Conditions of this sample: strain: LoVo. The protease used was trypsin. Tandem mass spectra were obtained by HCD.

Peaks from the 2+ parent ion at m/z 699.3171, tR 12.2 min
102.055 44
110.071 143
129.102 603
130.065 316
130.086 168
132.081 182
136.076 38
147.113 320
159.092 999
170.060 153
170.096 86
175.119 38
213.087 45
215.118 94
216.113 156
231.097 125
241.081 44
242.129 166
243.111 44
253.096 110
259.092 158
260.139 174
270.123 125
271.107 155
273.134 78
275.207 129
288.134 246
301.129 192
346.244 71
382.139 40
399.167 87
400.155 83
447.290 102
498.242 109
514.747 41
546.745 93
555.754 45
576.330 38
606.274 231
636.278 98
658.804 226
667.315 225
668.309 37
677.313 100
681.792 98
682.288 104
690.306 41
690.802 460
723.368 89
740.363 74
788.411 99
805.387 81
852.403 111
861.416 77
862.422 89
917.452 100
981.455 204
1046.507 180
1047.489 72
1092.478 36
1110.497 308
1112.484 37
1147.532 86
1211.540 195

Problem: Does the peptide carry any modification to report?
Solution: Yes, this peptide has oxidation on M6.

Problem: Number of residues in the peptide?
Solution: It contains 11 residues.

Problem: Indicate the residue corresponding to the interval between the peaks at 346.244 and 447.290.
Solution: The difference is 101.046, which corresponds to threonine (T), residue mass 101.048.

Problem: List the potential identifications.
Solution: WTEEEM[+15.9949]ETAKK
Match confidence: very high
Alternatives: none in contention

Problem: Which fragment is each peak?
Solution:
102.055 imm E
129.102 y1-H2O
130.086 y1-NH3
147.113 y1
159.092 imm W
213.087 internal TE-H2O
231.097 internal TE
241.081 internal EE-H2O
259.092 internal EE
260.139 a2
270.123 b2-H2O
275.207 y2
288.134 b2
346.244 y3
399.167 b3-H2O
447.290 y4
546.745 y9-H2O^2
555.754 y9^2
576.330 y5
606.274 y10^2
667.315 precursor-CH4SO^2
690.306 precursor-H2O^2
690.802 precursor-NH3^2
723.368 y6
788.411 y7-CH4SO
852.403 y7
917.452 y8-CH4SO
981.455 y8
1092.478 y9-H2O
1110.497 y9
1211.540 y10

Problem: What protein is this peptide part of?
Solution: Nuclear receptor corepressor 2 (NCOR2, Q9Y618), residues 615 to 625.

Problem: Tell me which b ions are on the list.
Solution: b2.

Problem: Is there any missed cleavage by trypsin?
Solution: 1, after K10.